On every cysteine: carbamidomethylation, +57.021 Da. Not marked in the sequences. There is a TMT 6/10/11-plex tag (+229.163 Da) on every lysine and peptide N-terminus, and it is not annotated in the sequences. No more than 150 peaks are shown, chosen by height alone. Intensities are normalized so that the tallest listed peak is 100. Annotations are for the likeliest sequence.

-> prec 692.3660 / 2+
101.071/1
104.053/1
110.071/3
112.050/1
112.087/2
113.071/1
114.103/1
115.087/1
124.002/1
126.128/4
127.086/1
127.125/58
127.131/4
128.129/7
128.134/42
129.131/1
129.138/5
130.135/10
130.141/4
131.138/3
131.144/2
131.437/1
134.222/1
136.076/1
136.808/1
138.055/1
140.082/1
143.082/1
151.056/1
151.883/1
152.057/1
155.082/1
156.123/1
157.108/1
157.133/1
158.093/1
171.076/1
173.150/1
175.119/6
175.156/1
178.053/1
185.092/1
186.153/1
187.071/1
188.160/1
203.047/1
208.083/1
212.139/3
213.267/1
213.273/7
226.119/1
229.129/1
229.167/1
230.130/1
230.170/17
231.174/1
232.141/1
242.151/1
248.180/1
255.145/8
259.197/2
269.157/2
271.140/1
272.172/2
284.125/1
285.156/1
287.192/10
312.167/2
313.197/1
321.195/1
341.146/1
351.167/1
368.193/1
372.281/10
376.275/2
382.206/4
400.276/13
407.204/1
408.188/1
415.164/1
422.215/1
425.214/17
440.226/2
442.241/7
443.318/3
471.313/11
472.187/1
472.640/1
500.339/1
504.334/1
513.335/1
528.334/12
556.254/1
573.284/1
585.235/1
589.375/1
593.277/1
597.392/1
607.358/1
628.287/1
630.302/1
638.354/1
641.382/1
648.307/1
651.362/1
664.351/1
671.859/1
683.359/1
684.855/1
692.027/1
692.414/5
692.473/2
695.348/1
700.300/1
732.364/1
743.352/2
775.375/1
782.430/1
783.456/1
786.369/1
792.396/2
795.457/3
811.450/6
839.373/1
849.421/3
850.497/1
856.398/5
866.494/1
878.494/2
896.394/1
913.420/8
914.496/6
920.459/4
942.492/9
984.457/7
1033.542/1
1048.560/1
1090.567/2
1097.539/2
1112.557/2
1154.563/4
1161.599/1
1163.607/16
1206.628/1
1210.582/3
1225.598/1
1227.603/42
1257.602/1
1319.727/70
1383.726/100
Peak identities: 175.119 is y1 | 272.172 is y2 | 442.241 is y4 | 573.284 is y5 | 630.302 is y6 | 743.352 is y7 | 856.398 is y8 | 913.420 is y9 | 984.457 is y10 | 1097.539 is y11 | 287.192 is b1 | 400.276 is b2 | 471.313 is b3 | 528.334 is b4 | 641.382 is b5 | 811.450 is b7 | 942.492 is b8 | 1112.557 is b10 | 157.108 is y1-H2O | 158.093 is y1-NH3 | 255.145 is y2-NH3 | 312.167 is y3-NH3 | 425.214 is y4-NH3 | 556.254 is y5-NH3 | 839.373 is y8-NH3 | 896.394 is y9-NH3 | 259.197 is a1 | 372.281 is a2 | 443.318 is a3 | 500.339 is a4 | 783.456 is a7 | 914.496 is a8 | 683.359 is precursor-H2O++ | 1383.726 is precursor | 242.151 is int(LAG) | 284.125 is int(GP[+15.9949]P[+15.9949]) | 341.146 is int(GP[+15.9949]P[+15.9949]G) | 415.164 is int(P[+15.9949]P[+15.9949]GM) | 472.187 is int(P[+15.9949]GMP[+15.9949]G) | 585.235 is int(P[+15.9949]P[+15.9949]GMP[+15.9949]G) | 104.053 is immonium M | 112.087 is immonium R-NH3 | 230.170 is tag ion | 126.128 is reporter ion | 127.125 is reporter ion | 127.131 is reporter ion | 128.129 is reporter ion | 128.134 is reporter ion | 129.131 is reporter ion | 129.138 is reporter ion | 130.135 is reporter ion | 130.141 is reporter ion | 131.138 is reporter ion | 131.144 is reporter ion | 231.174 is tag ion isotope
Best match: GLAGP[+15.9949]P[+15.9949]GMP[+15.9949]GPR (0.65) or something else (0.35)

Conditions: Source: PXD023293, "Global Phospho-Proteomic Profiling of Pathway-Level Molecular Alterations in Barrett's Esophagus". The sample derives from Homo sapiens. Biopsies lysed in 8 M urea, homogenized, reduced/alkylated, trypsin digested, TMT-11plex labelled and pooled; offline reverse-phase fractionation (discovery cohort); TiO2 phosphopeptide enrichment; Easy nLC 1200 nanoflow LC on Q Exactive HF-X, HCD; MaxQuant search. Sample conditions: material: esophageal biopsy; multiplexed: Barrett's esophagus, paired adjacent normal and non-Barrett's control biopsies. Proteins were subjected to digestion with trypsin. Source instrument: Q Exactive HF-X. Processing: isotope clusters collapsed and converted to charge 1; other peaks left as measured.